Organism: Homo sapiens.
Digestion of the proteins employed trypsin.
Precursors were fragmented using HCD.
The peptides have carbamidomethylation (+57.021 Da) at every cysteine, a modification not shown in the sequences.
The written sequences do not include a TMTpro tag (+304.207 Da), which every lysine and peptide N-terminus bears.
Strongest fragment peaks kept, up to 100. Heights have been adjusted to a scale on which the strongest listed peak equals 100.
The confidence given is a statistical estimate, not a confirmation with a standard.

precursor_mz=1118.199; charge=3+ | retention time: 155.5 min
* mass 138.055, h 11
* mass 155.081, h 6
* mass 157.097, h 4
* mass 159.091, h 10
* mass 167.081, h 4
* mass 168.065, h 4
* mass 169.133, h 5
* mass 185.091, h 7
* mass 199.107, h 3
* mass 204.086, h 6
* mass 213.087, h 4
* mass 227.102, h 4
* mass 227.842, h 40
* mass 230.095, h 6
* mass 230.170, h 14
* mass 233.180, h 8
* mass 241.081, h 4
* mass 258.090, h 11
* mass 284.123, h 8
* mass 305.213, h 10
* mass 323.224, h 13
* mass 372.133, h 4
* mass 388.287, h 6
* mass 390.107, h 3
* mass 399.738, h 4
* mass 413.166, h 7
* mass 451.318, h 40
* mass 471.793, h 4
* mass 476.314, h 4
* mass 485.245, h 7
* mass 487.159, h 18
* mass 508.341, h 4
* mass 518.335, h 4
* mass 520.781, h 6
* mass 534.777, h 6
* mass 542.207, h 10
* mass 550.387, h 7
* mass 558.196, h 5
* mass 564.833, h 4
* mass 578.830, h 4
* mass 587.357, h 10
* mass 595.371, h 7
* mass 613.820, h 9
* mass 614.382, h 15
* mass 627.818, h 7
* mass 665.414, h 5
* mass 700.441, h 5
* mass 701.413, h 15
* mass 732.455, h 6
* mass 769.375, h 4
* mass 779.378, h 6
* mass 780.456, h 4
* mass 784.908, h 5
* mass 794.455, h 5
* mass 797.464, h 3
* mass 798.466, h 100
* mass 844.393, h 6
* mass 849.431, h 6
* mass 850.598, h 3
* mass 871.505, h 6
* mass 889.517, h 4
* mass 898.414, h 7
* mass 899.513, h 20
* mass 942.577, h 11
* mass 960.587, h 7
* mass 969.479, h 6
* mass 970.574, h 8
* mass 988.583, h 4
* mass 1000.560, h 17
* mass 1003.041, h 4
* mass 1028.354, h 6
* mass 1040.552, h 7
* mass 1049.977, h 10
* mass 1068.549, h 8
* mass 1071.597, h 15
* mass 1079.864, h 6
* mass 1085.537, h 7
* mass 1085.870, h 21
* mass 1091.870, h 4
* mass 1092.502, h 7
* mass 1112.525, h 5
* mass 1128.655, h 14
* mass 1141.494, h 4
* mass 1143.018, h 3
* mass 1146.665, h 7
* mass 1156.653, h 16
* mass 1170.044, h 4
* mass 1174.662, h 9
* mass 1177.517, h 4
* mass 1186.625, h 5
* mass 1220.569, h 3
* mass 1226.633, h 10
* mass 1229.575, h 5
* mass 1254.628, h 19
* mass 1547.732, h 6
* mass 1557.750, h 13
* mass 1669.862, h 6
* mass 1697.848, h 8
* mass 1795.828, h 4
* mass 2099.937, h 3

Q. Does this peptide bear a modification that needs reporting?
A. Yes, this peptide has phosphorylation on S3.

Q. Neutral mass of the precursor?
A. 3351.575 Da. Working: subtract the proton mass 1.00728 from the m/z, then multiply by 3.

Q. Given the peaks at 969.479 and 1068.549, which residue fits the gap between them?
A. They sit 99.070 apart, and that matches valine (V) (residue mass 99.068).

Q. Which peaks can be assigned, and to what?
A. 451.318 = y_1 +K, 614.382 = y_2 +Y, 701.413 = y_3 +S, 798.466 = y_4 +P, 399.738 = y_4^2+, 899.513 = y_5 +T, 1000.560 = y_6 +T, 1071.597 = y_7 +A, 1186.625 = y_8 +D, 1557.750 = y_11 +PCN, 779.378 = y_11^2+, 1049.977 = y_16^2+, 1143.018 = y_17^2+ +W, 518.335 = b_2 +GR, 969.479 = b_6, 485.245 = b_6^2+, 1068.549 = b_7 +V, 534.777 = b_7^2+, 1254.628 = b_8 +W, 627.818 = b_8^2+, 769.375 = b_11^2+ +PGE, 1795.828 = b_13 +EE, 898.414 = b_13^2+, 1141.494 = b_17^2+, 780.456 = y_4-H2O, 587.357 = b_3-H3PO4, 700.441 = b_4-H3PO4, 871.505 = b_6-H3PO4, 970.574 = b_7-H3PO4, 1156.653 = b_8-H3PO4, 578.830 = b_8-H3PO4^2+, 784.908 = b_12-H3PO4^2+, 1697.848 = b_13-H3PO4, 849.431 = b_13-H3PO4^2+, 1092.502 = b_17-H3PO4^2+, 1040.552 = a_7, 1226.633 = a_8, 1085.537 = precursor-H3PO4^3+, 1112.525 = precursor-NH3^3+, 155.081 = internal-PG, 157.097 = internal-PS-CO, 167.081 = internal-PS-H2O, 185.091 = internal-PS, 199.107 = internal-TP, 227.102 = internal-EP, 230.095 = internal-PC-CO, 258.090 = internal-PC, 284.123 = internal-PGE, 372.133 = internal-PCN, 390.107 = internal-CND, 413.166 = internal-PGEE, 487.159 = internal-PCND, 542.207 = internal-PGEEE, 558.196 = internal-PCNDA, 159.091 = imm W, 305.213 = whole tag, 1085.870 = precursor-H3PO4^3+ isotope

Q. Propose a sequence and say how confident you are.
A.
#1 GRS(ph)LGNVWPGEEEPCNDATTPSYK | 0.99

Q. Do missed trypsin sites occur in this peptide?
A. 1 missed: after R2.

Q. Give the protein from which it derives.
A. BEN domain-containing protein 3 (BEND3, Q5T5X7), residues 105 to 128.

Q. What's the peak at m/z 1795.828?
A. The peak at m/z 1795.828 is the ion b_13, which here means the first 13 residues (GRSLGNVWPGEEE), charge 1+.

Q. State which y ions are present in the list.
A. y1, y2, y3, y4, y5, y6, y7, y8, y11, y16 and y17.